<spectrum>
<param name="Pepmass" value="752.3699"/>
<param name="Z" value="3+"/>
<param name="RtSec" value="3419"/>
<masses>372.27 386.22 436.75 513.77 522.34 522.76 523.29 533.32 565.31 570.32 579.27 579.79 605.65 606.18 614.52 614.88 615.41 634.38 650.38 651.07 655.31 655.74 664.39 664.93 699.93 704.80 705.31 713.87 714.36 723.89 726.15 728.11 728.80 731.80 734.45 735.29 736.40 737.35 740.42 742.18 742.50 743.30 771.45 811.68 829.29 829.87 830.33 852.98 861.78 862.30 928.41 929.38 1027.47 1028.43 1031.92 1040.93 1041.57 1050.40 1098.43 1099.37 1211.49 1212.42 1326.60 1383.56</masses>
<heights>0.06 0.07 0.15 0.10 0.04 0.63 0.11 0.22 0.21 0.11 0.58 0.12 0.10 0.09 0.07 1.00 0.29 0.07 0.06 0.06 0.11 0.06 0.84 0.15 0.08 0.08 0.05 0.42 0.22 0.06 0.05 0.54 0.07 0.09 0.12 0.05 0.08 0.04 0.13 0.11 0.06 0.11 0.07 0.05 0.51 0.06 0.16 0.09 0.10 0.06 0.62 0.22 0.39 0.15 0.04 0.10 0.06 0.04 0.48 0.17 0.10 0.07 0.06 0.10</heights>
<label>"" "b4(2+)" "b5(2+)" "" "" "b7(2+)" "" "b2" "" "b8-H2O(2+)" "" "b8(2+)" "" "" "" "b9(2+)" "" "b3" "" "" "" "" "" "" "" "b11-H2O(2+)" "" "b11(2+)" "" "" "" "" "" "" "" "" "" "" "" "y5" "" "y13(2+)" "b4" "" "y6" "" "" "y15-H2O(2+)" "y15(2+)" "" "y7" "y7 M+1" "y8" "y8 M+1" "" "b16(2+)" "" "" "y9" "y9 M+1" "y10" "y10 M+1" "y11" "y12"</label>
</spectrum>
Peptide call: (tmtpro)-VETHTGDIAVVSYC(cam)EDR
Confidence: 99%
PTMs: a TMTpro tag on the N-terminus and carbamidomethylation on C14
Chemical formula: C89[13C]7H152N24[15N]2O34S
Precursor error: +0.8 ppm
Bond coverage: 12 of 16
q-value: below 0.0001
Protein's organism: Streptomyces formicae
Residues whose order the peaks leave open: V1-E2, Y13-D16

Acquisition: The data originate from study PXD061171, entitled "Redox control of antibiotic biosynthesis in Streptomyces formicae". The sample derives from Streptomyces formicae. Experimental condition: material: whole-cell biomass; medium: SFM agar; time: 5 days growth. For digestion, trypsin was used. Which instrument and fragmentation? Orbitrap Eclipse and CID. Fragment m/z values are accurate only to about 0.5.